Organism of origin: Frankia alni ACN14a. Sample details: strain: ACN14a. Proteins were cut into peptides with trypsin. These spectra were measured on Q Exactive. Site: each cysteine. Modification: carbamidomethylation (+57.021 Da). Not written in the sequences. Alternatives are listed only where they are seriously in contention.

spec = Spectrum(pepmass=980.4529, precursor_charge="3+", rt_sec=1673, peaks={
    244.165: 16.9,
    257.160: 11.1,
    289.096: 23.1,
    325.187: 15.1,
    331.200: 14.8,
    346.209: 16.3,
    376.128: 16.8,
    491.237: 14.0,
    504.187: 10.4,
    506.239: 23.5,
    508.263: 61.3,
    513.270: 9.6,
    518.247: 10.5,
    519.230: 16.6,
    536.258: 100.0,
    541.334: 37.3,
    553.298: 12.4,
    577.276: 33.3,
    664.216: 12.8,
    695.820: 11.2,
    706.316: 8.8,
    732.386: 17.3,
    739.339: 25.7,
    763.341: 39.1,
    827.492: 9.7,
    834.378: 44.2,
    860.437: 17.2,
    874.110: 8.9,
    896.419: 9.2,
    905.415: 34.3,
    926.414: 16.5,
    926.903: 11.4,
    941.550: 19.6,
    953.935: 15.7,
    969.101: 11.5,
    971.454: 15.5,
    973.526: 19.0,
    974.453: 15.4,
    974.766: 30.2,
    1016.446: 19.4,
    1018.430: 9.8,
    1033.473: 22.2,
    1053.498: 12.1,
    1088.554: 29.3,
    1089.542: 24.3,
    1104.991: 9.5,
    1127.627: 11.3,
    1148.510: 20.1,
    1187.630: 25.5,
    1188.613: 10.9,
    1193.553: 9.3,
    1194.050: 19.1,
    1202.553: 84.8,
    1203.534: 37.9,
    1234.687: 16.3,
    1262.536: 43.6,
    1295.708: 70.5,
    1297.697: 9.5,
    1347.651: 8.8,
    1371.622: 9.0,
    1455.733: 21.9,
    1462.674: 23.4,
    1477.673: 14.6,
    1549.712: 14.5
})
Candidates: {"GGINGHPVQIDVCDSKNDQAAGEACAQK": 0.99}
Modified residues: only the fixed ones
Molecular formula: C118H191N39O45S2
Monoisotopic mass: 2938.3298 Da
Precursor error: +2.4 ppm
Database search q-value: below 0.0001
From protein: Leucine-binding protein domain-containing protein (FRAAL3824, Q0RJ46)
Position in protein: 28-55
Order taken from the database: G1-H6, P7-V8, A26-K28
Fragment assignments: 257.160 [y2-H2O]; 325.187 [PVQ internal]; 346.209 [y3]; 506.239 [y4]; 508.263 [a6]; 518.247 [b6-H2O]; 519.230 [b6-NH3]; 536.258 [b6]; 553.298 [PVQID internal]; 577.276 [y5]; 695.820 [y13++]; 706.316 [y6]; 732.386 [b8]; 739.339 [y14++]; 763.341 [y7]; 834.378 [y8]; 860.437 [b9]; 896.419 [b17++]; 905.415 [y9]; 926.414 [y17++]; 953.935 [b18++]; 973.526 [b10]; 974.453 [precursor-H2O+++]; 974.766 [precursor-NH3+++]; 1016.446 [y10-NH3]; 1033.473 [y10]; 1053.498 [b20++]; 1088.554 [b11]; 1148.510 [y11]; 1187.630 [b12]; 1193.553 [y22-H2O++]; 1194.050 [y22-NH3++]; 1202.553 [y22++]; 1262.536 [y12]; 1347.651 [b13]; 1462.674 [b14]; 1477.673 [y14]; 1549.712 [b15]